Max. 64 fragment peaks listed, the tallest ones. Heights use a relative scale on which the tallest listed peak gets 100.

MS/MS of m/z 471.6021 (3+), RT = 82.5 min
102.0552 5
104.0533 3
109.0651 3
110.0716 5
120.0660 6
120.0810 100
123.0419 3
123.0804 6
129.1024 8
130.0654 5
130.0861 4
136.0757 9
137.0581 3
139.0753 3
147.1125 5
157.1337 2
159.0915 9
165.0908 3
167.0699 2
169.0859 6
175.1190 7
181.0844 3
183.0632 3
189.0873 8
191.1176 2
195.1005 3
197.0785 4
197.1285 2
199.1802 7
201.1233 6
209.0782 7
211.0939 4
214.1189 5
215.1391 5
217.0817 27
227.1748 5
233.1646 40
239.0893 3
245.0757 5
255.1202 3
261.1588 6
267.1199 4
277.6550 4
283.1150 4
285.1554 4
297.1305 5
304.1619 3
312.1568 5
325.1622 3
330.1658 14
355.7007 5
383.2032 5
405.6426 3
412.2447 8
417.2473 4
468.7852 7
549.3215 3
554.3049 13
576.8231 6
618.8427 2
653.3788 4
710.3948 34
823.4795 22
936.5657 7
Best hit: FLSEILGVHLER (0.99)
Modified residues: none
Elemental formula: C65H105N17O18
Precursor error: +1.5 ppm
Intensity explained: 68%
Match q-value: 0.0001
Protein: Importin beta (GL50803_0015106, A8B9C0)
Protein positions: 108-119
Observed mass: 1411.784 Da
Order taken from the database: F1-L2, S3-E4
Labelled peaks:
102.0552 5 imm E
104.0533 3 unassigned
109.0651 3 unassigned
110.0716 5 imm H
120.0660 6 unassigned
120.0810 100 imm F
123.0419 3 unassigned
123.0804 6 unassigned
129.1024 8 unassigned
130.0654 5 unassigned
130.0861 4 unassigned
136.0757 9 unassigned
137.0581 3 unassigned
139.0753 3 unassigned
147.1125 5 unassigned
157.1337 2 unassigned
159.0915 9 unassigned
165.0908 3 unassigned
167.0699 2 unassigned
169.0859 6 unassigned
175.1190 7 y1
181.0844 3 unassigned
183.0632 3 unassigned
189.0873 8 int SE-CO
191.1176 2 unassigned
195.1005 3 unassigned
197.0785 4 unassigned
197.1285 2 unassigned
199.1802 7 int IL-CO
201.1233 6 int LS
209.0782 7 unassigned
211.0939 4 unassigned
214.1189 5 unassigned
215.1391 5 unassigned
217.0817 27 int SE
227.1748 5 int IL
233.1646 40 a2
239.0893 3 unassigned
245.0757 5 unassigned
255.1202 3 unassigned
261.1588 6 b2
267.1199 4 unassigned
277.6550 4 y4 2+
283.1150 4 unassigned
285.1554 4 unassigned
297.1305 5 unassigned
304.1619 3 y2
312.1568 5 int LSE-H2O
325.1622 3 unassigned
330.1658 14 int LSE
355.7007 5 y6 2+
383.2032 5 unassigned
405.6426 3 unassigned
412.2447 8 y7 2+
417.2473 4 y3
468.7852 7 y8 2+
549.3215 3 unassigned
554.3049 13 y4
576.8231 6 y10 2+
618.8427 2 unassigned
653.3788 4 y5
710.3948 34 y6
823.4795 22 y7
936.5657 7 y8

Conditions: The sample derives from Giardia lamblia ATCC 50803. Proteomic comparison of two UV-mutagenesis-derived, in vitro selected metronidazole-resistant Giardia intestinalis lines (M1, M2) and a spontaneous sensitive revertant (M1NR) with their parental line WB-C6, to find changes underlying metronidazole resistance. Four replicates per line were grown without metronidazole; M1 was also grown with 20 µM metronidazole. Sample details: material: trophozoite cells; medium: TYI-S-33; strain: WB-C6; genotype: parental, metronidazole sensitive. Digestion was done with trypsin. Which instrument and fragmentation? Q Exactive Plus and HCD.